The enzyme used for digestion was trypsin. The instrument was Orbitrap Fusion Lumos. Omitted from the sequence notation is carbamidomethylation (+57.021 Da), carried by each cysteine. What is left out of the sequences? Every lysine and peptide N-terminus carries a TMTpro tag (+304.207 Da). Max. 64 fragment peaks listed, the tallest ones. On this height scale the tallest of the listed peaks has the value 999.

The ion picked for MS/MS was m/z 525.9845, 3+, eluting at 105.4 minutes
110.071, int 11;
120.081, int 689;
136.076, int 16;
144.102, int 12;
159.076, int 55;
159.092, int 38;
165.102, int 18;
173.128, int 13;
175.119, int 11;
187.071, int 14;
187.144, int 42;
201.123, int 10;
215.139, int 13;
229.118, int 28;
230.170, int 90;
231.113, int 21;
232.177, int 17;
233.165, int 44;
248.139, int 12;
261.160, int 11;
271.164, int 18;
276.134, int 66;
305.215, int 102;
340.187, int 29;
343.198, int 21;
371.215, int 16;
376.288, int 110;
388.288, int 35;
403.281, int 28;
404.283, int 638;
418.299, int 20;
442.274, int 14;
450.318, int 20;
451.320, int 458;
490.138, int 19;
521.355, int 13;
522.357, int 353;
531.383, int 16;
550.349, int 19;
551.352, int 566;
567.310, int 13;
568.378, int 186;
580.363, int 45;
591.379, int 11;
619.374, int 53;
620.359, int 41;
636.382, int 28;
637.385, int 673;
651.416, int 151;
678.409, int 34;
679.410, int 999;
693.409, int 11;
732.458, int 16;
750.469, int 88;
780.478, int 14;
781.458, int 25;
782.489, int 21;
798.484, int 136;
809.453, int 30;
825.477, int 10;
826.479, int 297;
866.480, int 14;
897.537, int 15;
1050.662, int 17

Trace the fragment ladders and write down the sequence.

The precursor sits at m/z 525.9845 with charge 3+, so the neutral mass is 1574.932 Da.

y ions, from the C-terminus, starting at water plus a proton (19.018):
y1 451.320: +432.302 = K(+304.21)
y2 522.357: +71.037 = A
y3 637.385: +115.028 = a gap consistent with D
y4 750.469: +113.084 = L/I
y5 897.537: +147.068 = F
The gap from the last y ion to the whole peptide (MH+) is 678.40, which corresponds to an unread stretch

b series, N-terminal residue first, counted from a proton (1.007):
b1 404.283: +403.276 = V with the terminal +304.21
b2 551.352: +147.069 = F
b3 679.410: +128.058 = Q
b4 826.479: +147.069 = F

From these steps alone: VFQFL[gap 115.028]AK. Each L may be isoleucine.

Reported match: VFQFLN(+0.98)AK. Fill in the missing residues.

- N(+0.98): calculated 115.027, observed 115.028
Total: 1574.932 Da calculated, 1574.932 Da from the precursor.

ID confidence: 99%
Identified fragments: 120.081 immonium F, 159.076 int N(+0.98)A-CO, 187.071 int N(+0.98)A, 201.123 int LN(+0.98)-CO, 229.118 int LN(+0.98), 233.165 int FL-CO, 248.139 int FQ-CO, 261.160 int FL, 276.134 int FQ, 305.215 whole tag, 376.288 a1, 404.283 b1, 451.320 y1, 522.357 y2, 551.352 b2, 619.374 y3-H2O, 620.359 y3-NH3, 637.385 y3, 651.416 a3, 679.410 b3, 732.458 y4-H2O, 750.469 y4, 798.484 a4, 809.453 b4-NH3, 826.479 b4, 897.537 y5